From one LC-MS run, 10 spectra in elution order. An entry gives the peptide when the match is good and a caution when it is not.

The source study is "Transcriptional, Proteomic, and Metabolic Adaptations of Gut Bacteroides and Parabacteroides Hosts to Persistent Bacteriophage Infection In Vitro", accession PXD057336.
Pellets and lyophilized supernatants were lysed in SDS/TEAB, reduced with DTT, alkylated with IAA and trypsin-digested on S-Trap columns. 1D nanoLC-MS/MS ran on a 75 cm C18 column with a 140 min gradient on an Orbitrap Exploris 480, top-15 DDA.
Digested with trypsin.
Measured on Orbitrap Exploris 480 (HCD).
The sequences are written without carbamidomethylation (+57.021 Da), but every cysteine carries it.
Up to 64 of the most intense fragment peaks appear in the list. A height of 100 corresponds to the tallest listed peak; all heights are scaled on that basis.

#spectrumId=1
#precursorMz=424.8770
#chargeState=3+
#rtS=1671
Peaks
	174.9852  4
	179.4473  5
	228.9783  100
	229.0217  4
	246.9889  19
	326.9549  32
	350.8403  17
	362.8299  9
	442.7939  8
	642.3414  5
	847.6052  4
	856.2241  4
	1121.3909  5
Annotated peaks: b5+ at 642.3414
Hits:
- EGWRLPDM(ox)PR (0.30)
Observed mass: 1271.609 Da

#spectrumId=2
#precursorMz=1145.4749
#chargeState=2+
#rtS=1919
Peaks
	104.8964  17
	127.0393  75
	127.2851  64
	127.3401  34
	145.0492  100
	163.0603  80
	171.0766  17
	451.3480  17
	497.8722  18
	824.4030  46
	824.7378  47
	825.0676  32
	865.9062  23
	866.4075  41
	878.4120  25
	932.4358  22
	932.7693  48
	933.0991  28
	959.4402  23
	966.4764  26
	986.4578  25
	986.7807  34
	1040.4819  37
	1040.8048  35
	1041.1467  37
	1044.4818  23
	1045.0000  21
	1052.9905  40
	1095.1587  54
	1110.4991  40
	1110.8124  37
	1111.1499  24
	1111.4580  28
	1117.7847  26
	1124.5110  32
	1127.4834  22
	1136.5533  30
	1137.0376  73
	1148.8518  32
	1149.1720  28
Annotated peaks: y7+ at 878.4120
Hits:
- FYPNDDNM(ox)STNPFANNEQR (0.60)
Observed mass: 2288.935 Da

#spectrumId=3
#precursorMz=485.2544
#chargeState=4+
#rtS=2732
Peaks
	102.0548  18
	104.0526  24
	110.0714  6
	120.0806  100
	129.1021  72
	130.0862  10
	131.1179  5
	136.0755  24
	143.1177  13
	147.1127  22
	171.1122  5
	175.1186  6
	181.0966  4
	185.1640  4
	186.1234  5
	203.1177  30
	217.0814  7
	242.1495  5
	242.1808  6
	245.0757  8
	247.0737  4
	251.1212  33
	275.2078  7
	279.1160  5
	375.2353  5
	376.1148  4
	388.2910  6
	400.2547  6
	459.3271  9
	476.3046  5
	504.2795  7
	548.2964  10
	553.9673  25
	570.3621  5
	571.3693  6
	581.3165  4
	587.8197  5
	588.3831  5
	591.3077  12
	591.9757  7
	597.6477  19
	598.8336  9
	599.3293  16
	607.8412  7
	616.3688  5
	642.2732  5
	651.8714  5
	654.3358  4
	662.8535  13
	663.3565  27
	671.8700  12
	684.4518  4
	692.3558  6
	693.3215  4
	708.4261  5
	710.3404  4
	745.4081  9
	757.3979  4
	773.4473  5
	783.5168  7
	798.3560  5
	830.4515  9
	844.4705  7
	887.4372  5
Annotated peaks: no assignments
Hits: no confident match
Observed mass: 1936.988 Da

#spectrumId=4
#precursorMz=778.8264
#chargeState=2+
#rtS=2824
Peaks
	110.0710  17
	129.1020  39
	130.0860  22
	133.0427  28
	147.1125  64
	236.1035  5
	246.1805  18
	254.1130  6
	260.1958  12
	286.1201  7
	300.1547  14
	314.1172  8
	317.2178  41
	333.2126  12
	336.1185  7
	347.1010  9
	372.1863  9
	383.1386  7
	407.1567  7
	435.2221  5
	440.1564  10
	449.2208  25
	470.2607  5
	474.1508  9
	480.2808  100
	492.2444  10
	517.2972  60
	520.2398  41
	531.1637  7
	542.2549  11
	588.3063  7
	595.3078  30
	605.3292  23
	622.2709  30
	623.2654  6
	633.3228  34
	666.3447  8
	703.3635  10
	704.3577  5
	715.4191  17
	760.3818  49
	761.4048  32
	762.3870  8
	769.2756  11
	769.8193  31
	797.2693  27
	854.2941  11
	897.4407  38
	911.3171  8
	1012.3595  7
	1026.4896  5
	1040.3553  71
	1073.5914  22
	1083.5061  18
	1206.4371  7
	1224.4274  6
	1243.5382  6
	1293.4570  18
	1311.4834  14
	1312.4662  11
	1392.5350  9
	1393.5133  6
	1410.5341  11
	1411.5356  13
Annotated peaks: no assignments
Hits: unknown
Observed mass: 1555.638 Da

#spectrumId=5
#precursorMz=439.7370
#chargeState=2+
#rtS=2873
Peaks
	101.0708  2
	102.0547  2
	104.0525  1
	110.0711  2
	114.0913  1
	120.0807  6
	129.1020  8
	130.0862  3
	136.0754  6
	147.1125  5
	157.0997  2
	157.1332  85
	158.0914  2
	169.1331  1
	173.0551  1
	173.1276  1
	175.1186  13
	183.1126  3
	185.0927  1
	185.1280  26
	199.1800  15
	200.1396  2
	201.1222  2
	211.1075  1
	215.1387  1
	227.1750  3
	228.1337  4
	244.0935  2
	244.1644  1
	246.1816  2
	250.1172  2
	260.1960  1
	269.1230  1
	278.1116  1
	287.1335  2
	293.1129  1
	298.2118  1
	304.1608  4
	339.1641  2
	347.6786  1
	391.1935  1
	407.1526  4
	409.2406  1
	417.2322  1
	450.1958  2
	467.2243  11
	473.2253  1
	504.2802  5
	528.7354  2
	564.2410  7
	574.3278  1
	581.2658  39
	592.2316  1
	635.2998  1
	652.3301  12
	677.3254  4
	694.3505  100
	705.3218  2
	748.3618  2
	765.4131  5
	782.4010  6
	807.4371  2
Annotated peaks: y1+ +R at 175.1186 | y2+ +E at 304.1608 | y3+ +Y at 467.2243 | y4+ +N at 581.2658 | y5+ +L at 694.3505 | y5++ at 347.6786 | y6+ +I at 807.4371 | b2+ +AI at 185.1280 | b3+ +L at 298.2118 | y1-NH3+ at 158.0914 | y2-NH3+ at 287.1335 | y3-NH3+ at 450.1958 | y4-NH3+ at 564.2410 | y5-NH3+ at 677.3254 | y5-NH3++ at 339.1641 | a2+ at 157.1332 | internal IL-CO at 199.1800 | internal LN-CO at 200.1396 | internal IL at 227.1750 | internal LN at 228.1337 | internal NY-CO at 250.1172 | internal NY at 278.1116 | internal YE at 293.1129 | internal LNY at 391.1935 | internal NYE at 407.1526 | internal ILNY at 504.2802 | E immonium at 102.0547 | Y immonium at 136.0754
Hits:
- AILNYER (0.90)
Error: -7.2 ppm | Observed mass: 877.459 Da

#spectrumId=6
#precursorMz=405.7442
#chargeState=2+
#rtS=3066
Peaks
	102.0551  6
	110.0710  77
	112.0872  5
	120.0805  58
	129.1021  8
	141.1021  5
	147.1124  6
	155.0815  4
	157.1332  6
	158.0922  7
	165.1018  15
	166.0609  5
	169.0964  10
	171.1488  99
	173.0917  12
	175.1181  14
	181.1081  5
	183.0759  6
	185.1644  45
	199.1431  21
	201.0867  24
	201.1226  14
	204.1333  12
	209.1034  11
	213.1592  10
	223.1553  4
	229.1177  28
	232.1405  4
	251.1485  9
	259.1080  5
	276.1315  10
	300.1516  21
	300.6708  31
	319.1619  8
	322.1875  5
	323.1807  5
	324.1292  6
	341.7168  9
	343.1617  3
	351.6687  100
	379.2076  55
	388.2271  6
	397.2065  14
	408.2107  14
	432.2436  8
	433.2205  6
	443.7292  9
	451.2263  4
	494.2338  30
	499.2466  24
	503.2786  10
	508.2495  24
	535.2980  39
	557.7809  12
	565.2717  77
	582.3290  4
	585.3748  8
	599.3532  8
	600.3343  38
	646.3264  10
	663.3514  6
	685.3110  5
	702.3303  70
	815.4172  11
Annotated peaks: no assignments
Hits: not identified
Observed mass: 809.474 Da
Several fragments fit a peptide of similar m/z: VVEAIHADFGR/3 at m/z 405.21, with y1+ at 175.1181 | b2+ at 199.1431 | y2+ at 232.1405 | y3+ at 379.2076 | y4+ at 494.2338 | y5+ at 565.2717 | y6+ at 702.3303 | y7+ at 815.4172

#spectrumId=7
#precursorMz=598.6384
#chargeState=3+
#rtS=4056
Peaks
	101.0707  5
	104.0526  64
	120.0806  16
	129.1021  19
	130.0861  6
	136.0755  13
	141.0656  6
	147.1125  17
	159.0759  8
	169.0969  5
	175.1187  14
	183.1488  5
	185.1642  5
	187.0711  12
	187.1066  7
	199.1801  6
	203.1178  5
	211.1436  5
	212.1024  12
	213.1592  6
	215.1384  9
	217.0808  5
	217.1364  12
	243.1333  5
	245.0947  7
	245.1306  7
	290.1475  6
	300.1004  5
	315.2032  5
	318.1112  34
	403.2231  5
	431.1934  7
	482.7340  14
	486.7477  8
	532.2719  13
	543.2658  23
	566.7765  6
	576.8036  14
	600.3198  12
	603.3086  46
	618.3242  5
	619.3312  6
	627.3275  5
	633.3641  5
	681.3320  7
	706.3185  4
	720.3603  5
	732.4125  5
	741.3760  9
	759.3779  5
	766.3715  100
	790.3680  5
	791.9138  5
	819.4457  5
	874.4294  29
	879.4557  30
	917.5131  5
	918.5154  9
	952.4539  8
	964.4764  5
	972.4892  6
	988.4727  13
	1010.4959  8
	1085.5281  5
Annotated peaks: no assignments
Hits: no reliable match
Observed mass: 1792.893 Da
Several fragments fit a peptide of similar m/z: ADMLYAEIDR/2 at m/z 598.78, with y1+ at 175.1187 | b2+ at 187.0711 | y2+ at 290.1475 | b3+ at 318.1112 | b4+ at 431.1934 | y4+ at 532.2719 | y5+ at 603.3086 | y6+ at 766.3715 | y7+ at 879.4557 | y8+ at 1010.4959

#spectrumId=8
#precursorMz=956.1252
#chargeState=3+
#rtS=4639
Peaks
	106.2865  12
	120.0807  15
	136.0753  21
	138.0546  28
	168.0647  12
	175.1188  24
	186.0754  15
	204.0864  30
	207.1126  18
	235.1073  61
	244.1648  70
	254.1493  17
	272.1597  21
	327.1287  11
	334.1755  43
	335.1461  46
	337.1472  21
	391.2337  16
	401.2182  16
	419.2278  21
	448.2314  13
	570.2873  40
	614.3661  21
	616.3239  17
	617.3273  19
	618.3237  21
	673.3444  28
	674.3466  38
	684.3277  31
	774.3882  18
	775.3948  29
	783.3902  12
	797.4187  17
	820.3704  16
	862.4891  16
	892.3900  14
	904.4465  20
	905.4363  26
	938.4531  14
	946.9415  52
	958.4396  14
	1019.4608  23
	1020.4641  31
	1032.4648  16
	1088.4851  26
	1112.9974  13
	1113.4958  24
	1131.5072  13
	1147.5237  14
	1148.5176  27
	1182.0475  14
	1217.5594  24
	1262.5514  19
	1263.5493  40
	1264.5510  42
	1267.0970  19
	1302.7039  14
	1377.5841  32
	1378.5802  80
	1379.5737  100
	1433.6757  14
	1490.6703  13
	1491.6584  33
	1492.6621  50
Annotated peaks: no assignments
Hits: none found
Observed mass: 2865.354 Da

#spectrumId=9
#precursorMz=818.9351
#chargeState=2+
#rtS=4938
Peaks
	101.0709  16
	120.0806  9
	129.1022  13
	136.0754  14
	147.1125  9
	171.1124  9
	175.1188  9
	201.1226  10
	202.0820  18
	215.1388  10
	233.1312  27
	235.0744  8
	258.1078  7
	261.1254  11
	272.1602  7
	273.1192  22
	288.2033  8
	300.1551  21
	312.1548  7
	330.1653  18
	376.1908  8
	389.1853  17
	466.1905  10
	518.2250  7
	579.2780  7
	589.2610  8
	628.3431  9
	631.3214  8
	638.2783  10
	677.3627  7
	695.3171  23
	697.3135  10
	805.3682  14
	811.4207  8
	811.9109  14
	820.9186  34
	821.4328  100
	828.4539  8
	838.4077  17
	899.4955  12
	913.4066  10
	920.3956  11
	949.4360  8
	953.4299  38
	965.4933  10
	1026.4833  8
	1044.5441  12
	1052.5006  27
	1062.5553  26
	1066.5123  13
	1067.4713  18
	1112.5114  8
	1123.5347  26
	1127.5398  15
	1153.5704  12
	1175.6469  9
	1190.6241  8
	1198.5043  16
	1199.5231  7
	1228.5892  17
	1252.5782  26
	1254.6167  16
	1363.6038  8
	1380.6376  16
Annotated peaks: no assignments
Hits: unknown
Observed mass: 1635.856 Da

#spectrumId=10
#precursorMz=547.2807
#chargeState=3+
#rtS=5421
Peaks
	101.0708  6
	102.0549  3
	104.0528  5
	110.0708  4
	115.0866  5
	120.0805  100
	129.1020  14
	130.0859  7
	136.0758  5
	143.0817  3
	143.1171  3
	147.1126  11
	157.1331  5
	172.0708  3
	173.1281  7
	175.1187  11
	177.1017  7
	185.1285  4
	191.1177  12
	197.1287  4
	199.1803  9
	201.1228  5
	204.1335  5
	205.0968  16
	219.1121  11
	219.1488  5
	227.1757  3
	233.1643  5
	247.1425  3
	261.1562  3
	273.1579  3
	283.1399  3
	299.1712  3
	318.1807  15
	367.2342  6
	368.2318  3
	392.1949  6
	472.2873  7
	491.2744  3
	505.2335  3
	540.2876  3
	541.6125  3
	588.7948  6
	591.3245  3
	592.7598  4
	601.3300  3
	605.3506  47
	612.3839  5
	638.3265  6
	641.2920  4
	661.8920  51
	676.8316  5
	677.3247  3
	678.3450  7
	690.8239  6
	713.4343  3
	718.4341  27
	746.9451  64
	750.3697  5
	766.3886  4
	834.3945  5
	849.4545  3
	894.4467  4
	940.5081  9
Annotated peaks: no assignments
Hits: not identified
Observed mass: 1638.820 Da